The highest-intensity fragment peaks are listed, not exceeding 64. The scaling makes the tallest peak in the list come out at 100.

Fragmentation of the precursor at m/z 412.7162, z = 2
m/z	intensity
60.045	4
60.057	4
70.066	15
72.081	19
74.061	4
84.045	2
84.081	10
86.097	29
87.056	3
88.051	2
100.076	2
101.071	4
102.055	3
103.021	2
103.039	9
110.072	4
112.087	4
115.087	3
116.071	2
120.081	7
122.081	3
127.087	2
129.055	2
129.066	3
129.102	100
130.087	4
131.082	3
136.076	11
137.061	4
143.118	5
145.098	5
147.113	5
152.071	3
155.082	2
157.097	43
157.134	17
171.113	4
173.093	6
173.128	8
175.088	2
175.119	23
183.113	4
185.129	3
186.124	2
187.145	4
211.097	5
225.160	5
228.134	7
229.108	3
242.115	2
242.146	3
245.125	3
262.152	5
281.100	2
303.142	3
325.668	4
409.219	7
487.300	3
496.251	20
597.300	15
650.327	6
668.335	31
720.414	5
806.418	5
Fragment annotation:
* 175.119 = y1
* 262.152 = y2
* 409.219 = y3
* 496.251 = y4
* 597.300 = y5
* 668.335 = y6
* 157.097 = b2
* 228.134 = b3
* 245.125 = y2-NH3
* 325.668 = y6-H2O++
* 129.102 = a2
* 143.118 = VA-CO internal
* 145.098 = AT-CO internal
* 155.082 = AT-H2O internal
* 171.113 = VA internal
* 173.093 = AT internal
* 60.045 = imm(S)
* 72.081 = imm(V)
* 74.061 = imm(T)
* 112.087 = imm(R-NH3)
* 120.081 = imm(F)
Interpretation: GVATSFSR (99%)
Modified residues: none
Calculated monoisotopic mass: 823.4188 Da
Share of listed intensity explained: 60%
Bonds covered: 6 of 7
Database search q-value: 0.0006
From protein: Fatty acid synthase subunit alpha (FAS2, P19097)
Species: Saccharomyces cerevisiae
Order not shown by the fragments: G1-V2

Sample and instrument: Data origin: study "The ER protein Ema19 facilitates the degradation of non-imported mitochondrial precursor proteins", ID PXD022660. Species listed for the study: Chlamydomonas reinhardtii and Saccharomyces cerevisiae. Sample details: material: cell lysate; medium: full medium with 2% glucose; extract: GFP-Trap co-immunoprecipitation, on-bead tryptic digest. Digestion was done with trypsin. Acquisition instrument: Q Exactive HF. Charge deconvolution was applied to those fragments whose charge was readable.